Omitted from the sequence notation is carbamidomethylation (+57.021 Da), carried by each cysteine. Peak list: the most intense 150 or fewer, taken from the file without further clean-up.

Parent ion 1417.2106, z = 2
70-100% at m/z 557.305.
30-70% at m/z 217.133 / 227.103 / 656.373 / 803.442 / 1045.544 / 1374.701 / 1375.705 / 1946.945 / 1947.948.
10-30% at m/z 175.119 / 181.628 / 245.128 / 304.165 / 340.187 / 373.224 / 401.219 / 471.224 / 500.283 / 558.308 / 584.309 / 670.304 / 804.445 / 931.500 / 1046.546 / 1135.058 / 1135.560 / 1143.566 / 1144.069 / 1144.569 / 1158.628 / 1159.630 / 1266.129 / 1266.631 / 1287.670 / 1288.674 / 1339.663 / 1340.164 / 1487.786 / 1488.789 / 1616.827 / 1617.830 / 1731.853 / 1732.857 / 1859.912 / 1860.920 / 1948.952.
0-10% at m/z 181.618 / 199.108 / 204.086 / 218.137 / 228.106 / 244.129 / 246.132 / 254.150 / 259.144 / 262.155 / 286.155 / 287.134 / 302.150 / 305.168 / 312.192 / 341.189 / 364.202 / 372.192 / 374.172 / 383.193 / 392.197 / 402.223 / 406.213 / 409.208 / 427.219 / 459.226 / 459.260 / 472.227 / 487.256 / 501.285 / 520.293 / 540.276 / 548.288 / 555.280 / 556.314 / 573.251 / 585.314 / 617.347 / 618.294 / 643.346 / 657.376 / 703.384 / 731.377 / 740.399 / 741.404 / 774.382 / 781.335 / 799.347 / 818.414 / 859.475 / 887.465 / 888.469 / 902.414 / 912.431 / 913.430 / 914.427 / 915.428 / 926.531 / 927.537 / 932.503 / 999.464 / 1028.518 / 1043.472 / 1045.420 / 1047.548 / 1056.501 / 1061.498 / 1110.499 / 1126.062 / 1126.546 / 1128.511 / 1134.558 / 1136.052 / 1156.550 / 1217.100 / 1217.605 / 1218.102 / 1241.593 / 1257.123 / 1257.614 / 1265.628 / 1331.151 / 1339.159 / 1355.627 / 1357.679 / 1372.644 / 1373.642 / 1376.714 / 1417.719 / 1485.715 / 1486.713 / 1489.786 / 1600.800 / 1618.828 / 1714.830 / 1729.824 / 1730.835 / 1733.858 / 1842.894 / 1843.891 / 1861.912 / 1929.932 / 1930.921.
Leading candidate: GVFPFPEISQDELSEINQFVGPVER
Confidence: secure, 99%
Mods: none
Chemical formula: C129H193N31O41
Calculated mass: 2832.3970 Da
Precursor error: +3.4 ppm
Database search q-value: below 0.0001
Marked peaks: 175.119 -> y1, 199.108 -> int(PE-CO), 217.133 -> int(FP-CO), 218.137 -> int(FP-CO) isotope, 227.103 -> int(PE), 228.106 -> int(PE) isotope, 245.128 -> int(FP), 246.132 -> int(FP) isotope, 254.150 -> int(VGP), 286.155 -> b3-H2O, 287.134 -> y2-NH3, 304.165 -> b3, 305.168 -> b3 isotope, 340.187 -> int(PEI), 341.189 -> int(PEI) isotope, 373.224 -> a4, 374.172 -> int(FPE), 383.193 -> int(GPVE), 392.197 -> int(FPF), 401.219 -> b4, 402.223 -> b4 isotope, 427.219 -> int(PEIS), 471.224 -> int(PFPE), 472.227 -> int(PFPE) isotope, 487.256 -> int(FPEI), 500.283 -> y4, 501.285 -> y4 isotope, 520.293 -> a5, 540.276 -> y5-NH3, 548.288 -> b5, 555.280 -> int(PEISQ), 557.305 -> y5, 558.308 -> y5 isotope, 584.309 -> int(PFPEI), 585.314 -> int(PFPEI) isotope, 656.373 -> y6, 657.376 -> y6 isotope, 670.304 -> int(PEISQD), 774.382 -> b7, 803.442 -> y7, 804.445 -> y7 isotope, 859.475 -> a8, 887.465 -> b8, 888.469 -> b8 isotope, 931.500 -> y8, 932.503 -> y8 isotope, 1028.518 -> y9-NH3, 1045.544 -> y9, 1046.546 -> y9 isotope, 1047.548 -> y9 2nd isotope, 1134.558 -> y20-H2O(2+), 1135.058 -> y20-NH3(2+), 1135.560 -> y20-NH3(2+) isotope, 1136.052 -> y20-NH3(2+) 2nd isotope, 1143.566 -> y20(2+), 1144.069 -> y20(2+) isotope, 1144.569 -> y20(2+) 2nd isotope, 1158.628 -> y10, 1159.630 -> y10 isotope, 1217.100 -> y21(2+), 1217.605 -> y21(2+) isotope, 1218.102 -> y21(2+) 2nd isotope, 1257.123 -> y22-NH3(2+), 1257.614 -> y22-NH3(2+) isotope, 1265.628 -> y22(2+), 1266.129 -> y22(2+) isotope, 1266.631 -> y22(2+) 2nd isotope, 1287.670 -> y11, 1288.674 -> y11 isotope, 1339.159 -> y23(2+), 1339.663 -> y23(2+) isotope, 1340.164 -> y23(2+) 2nd isotope, 1357.679 -> y12-NH3, 1374.701 -> y12, 1375.705 -> y12 isotope, 1376.714 -> y12 2nd isotope, 1487.786 -> y13, 1488.789 -> y13 isotope, 1489.786 -> y13 2nd isotope, 1616.827 -> y14, 1617.830 -> y14 isotope, 1618.828 -> y14 2nd isotope, 1714.830 -> y15-NH3, 1731.853 -> y15, 1732.857 -> y15 isotope, 1733.858 -> y15 2nd isotope, 1842.894 -> y16-NH3, 1843.891 -> y16-NH3 isotope, 1859.912 -> y16, 1860.920 -> y16 isotope, 1861.912 -> y16 2nd isotope, 1929.932 -> y17-NH3, 1930.921 -> y17-NH3 isotope, 1946.945 -> y17, 1947.948 -> y17 isotope, 1948.952 -> y17 2nd isotope

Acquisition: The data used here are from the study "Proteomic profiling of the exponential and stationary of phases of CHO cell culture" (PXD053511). Sample species: Cricetulus griseus. A non-antibody-producing CHO-K1GS cell line was grown in shake flasks to compare the proteome of exponential and stationary growth phases. Cells were harvested at 96 h (exponential, n = 4 flasks) and at 168 h (stationary, n = 4 flasks) after seeding. Sample details: strain: CHO-K1GS (non-antibody producing); material: cell pellet; medium: CD FortiCHO with 4 mM L-glutamine; treatment: cycloheximide before harvest; dose: 100 µg/ml for 5 min; time: 96 h (exponential phase). Proteins were cut into peptides with trypsin. Instrument = Orbitrap Eclipse; fragmentation = HCD.